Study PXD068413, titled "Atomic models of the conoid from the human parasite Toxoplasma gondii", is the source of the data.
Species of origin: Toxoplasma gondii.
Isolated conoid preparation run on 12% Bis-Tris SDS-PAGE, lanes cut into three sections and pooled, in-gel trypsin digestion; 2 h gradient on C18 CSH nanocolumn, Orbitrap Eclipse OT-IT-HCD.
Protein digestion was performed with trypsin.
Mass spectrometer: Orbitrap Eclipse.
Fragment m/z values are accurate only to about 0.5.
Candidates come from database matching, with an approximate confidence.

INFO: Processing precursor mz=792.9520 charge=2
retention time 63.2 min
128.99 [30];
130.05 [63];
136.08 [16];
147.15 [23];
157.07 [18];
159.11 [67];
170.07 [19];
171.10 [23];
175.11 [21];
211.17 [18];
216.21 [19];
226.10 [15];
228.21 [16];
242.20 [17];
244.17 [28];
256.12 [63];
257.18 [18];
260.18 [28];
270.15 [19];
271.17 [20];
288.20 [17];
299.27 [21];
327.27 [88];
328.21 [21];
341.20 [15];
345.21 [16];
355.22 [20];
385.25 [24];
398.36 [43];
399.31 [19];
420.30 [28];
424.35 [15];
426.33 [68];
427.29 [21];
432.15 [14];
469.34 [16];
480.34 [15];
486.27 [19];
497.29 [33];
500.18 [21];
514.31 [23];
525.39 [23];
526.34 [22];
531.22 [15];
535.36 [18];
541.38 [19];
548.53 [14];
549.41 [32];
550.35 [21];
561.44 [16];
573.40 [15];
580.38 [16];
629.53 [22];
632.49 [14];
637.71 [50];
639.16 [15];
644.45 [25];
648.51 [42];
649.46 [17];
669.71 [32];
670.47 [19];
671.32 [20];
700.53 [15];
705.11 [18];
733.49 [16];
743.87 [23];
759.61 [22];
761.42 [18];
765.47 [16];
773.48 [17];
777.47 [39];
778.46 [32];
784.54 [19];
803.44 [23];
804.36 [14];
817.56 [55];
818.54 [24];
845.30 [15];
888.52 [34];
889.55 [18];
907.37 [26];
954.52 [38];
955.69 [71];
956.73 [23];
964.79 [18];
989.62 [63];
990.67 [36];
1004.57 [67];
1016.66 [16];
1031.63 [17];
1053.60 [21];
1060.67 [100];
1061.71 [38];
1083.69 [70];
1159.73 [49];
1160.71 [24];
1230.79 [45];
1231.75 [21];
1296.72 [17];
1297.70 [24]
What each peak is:
- 147.15: y1
- 561.44: y5
- 632.49: y6
- 817.56: y8
- 888.52: y9
- 989.62: y10
- 1060.67: y11
- 1159.73: y12
- 580.38: y12^2
- 1230.79: y13
- 157.07: b2
- 256.12: b3
- 355.22: b4
- 426.33: b5
- 525.39: b6
- 228.21: a3
- 398.36: a5
- 427.29: b5 iso1
- 818.54: y8 iso1
- 889.55: y9 iso1
- 990.67: y10 iso1
- 1061.71: y11 iso1
- 1160.71: y12 iso1
- 1231.75: y13 iso1
Proposed peptide: VGVVAVATAGQALEATK (0.99)
PTMs: none; Chemical formula: C69H121N19O23; Theoretical neutral mass: 1583.8883 Da; Error: +0.7 ppm; Intensity explained: 31%